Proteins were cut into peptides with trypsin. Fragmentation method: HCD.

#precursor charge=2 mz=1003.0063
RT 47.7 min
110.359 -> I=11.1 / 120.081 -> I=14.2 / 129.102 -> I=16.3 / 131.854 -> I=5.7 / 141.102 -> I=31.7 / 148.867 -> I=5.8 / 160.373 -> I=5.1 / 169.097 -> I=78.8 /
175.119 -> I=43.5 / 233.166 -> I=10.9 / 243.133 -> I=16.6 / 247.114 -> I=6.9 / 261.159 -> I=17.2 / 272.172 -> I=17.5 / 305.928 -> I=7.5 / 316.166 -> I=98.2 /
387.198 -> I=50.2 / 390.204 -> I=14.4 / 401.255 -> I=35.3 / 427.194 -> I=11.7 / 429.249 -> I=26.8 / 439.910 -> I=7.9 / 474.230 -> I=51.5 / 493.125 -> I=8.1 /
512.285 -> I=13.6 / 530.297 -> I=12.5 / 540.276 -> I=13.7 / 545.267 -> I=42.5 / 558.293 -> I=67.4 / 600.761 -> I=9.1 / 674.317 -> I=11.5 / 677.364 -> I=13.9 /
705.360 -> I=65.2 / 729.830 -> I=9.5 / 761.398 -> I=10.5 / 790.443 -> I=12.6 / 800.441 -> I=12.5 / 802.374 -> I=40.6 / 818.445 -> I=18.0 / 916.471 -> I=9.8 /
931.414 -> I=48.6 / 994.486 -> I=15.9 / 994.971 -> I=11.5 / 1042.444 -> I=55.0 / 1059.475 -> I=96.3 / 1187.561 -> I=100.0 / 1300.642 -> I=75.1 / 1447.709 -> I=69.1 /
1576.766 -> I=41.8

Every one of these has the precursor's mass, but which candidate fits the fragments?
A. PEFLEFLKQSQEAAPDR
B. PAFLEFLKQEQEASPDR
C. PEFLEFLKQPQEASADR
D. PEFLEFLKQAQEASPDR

The peptide is PAFLEFLKQEQEASPDR (B). b and y ions that find a matching peak: 2 for A, 18 for B, 1 for C and 6 for D.

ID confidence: 99%
Assignments:
ion	m/z
F immonium	120.081
a_2	141.102
b_2	169.097
y_1	175.119
int FL-CO	233.166
int LE	243.133
int FL	261.159
b_3	316.166
y_3	387.198
int FLE	390.204
a_4	401.255
b_4	429.249
y_4	474.230
a_5	530.297
b_5-H2O	540.276
y_5	545.267
b_5	558.293
y_6	674.317
a_6	677.364
b_6	705.360
b_7-H2O	800.441
y_7	802.374
b_7	818.445
y_8	931.414
prec-NH3²⁺	994.486
y_9-NH3	1042.444
y_9	1059.475
y_10	1187.561
y_11	1300.642
y_12	1447.709
y_13	1576.766